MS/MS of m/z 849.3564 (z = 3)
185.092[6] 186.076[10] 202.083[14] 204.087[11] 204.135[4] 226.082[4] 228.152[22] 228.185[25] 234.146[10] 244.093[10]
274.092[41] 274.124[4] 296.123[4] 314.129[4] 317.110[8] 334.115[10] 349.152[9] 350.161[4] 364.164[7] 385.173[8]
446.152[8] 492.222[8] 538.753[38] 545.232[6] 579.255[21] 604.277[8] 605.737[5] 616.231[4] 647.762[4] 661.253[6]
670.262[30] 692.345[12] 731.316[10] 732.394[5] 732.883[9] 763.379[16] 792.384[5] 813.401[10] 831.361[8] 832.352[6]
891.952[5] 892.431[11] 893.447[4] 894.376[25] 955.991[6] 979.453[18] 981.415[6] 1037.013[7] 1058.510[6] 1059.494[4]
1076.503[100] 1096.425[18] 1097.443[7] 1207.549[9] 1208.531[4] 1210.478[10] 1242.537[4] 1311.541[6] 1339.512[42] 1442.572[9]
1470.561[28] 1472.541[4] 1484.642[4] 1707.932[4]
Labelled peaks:
185.092 int PS
226.082 int NE-18
244.093 int NE
317.110 int SDN
364.164 y3
385.173 int PSEA
446.152 int SDNE
492.222 y4
538.753 y10^2
545.232 b5
579.255 y5
604.277 y11^2
605.737 b10^2
661.253 b11-18^2
670.262 b11^2
692.345 y6
731.316 b6
763.379 y7
892.431 y8
894.376 b7
979.453 y9
981.415 b8
1058.510 y10-18
1059.494 y10-17
1076.503 y10
1096.425 b9
1207.549 y11
1210.478 b10
1339.512 b11
1442.572 a12
1470.561 b12
Sequence: SADRDWYSDNEMPSEALSQGC[Carbamidomethyl]K [99%]
Modified residues: carbamidomethylation on C21 | Theoretical neutral mass: 2545.0486 Da | Bond coverage: 15 of 21 | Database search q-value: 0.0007 | Source protein: Alkaline phosphatase (ALPL, A0A3Q2GYF5) | Species: Equus caballus | Precursor neutral mass: 2545.047 Da | Peptide ends: one end was not made by the enzyme

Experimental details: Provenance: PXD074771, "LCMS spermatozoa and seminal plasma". The sample was taken from Equus caballus. Recorded for this sample: material: spermatozoa (semen pellet). Peptides were generated by digestion with trypsin. Spectra from Q Exactive HF, fragmentation method HCD.